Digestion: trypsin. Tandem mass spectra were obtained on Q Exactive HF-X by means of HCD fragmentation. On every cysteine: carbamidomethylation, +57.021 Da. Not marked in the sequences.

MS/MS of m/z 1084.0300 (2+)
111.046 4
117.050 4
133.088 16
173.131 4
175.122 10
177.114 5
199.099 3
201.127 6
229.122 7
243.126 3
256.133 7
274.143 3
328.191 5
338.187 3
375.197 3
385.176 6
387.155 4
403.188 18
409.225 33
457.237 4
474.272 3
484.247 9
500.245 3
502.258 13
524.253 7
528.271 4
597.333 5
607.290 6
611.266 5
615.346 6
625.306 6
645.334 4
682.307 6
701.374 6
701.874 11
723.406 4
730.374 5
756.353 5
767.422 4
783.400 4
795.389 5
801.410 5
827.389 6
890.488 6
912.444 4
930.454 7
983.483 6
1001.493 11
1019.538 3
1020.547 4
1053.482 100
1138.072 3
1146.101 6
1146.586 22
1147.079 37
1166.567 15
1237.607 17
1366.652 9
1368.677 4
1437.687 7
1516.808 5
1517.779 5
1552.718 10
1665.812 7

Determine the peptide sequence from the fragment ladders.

Precursor neutral mass is 2166.045 Da (m/z 1084.0300, charge state 2+).

y ions, from the C-terminus, starting at water plus a proton (19.018):
y1 175.122: +156.104 = R
y2 338.187: +163.065 = Y
y3 409.225: +71.038 = A
y4 524.253: +115.028 = tentatively D
y5 625.306: +101.053 = T
y6 756.353: +131.047 = M
y7 827.389: +71.036 = A
y9 1053.482: +226.093 = a gap that may be E + P (this step gives no order)
y10 1166.567: +113.085 = L/I
y11 1237.607: +71.040 = A
y12 1366.652: +129.045 = E
y13 1437.687: +71.035 = A
y14 1552.718: +115.031 = D
y15 1665.812: +113.094 = L/I
Subtract the last y ion from the whole peptide (MH+): 501.24 = residues not identified by this step

Here is the b series, read from the N-terminus and starting from a proton (1.007):
b ion 274.143: +273.136 = residues not identified by this step
b ion 403.188: +129.045 = E
b ion 502.258: +99.070 = V
b ion 615.346: +113.088 = L/I
b ion 730.374: +115.028 = D
b ion 801.410: +71.036 = A
b ion 930.454: +129.044 = E
b ion 1001.493: +71.039 = A

From these steps alone: <273.136>EVLDAEAL<226.093>AMT<115.028>AYR. I and L are not distinguished.

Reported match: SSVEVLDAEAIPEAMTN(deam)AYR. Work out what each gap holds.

273.136 Da is SSV, whose residues add up to 273.132.
226.093 Da is PE, whose residues add up to 226.095.
115.028 Da is N(deam), whose residues add up to 115.027.
Total: 2166.015 Da calculated, 2166.045 Da from the precursor.

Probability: 99%
Labelled peaks: 175.122 is y1, 201.127 is internal VE-CO, 229.122 is internal VE, 256.133 is b3-H2O, 274.143 is b3, 328.191 is internal VEV, 338.187 is y2, 385.176 is b4-H2O, 387.155 is internal DAEA, 403.188 is b4, 409.225 is y3, 457.237 is internal EVLD, 484.247 is b5-H2O, 502.258 is b5, 524.253 is y4, 597.333 is b6-H2O, 607.290 is y5-H2O, 615.346 is b6, 625.306 is y5, 730.374 is b7, 756.353 is y6, 783.400 is b8-H2O, 801.410 is b8, 827.389 is y7, 912.444 is b9-H2O, 930.454 is b9, 983.483 is b10-H2O, 1001.493 is b10, 1053.482 is y9, 1166.567 is y10, 1237.607 is y11, 1366.652 is y12, 1437.687 is y13, 1552.718 is y14, 1665.812 is y15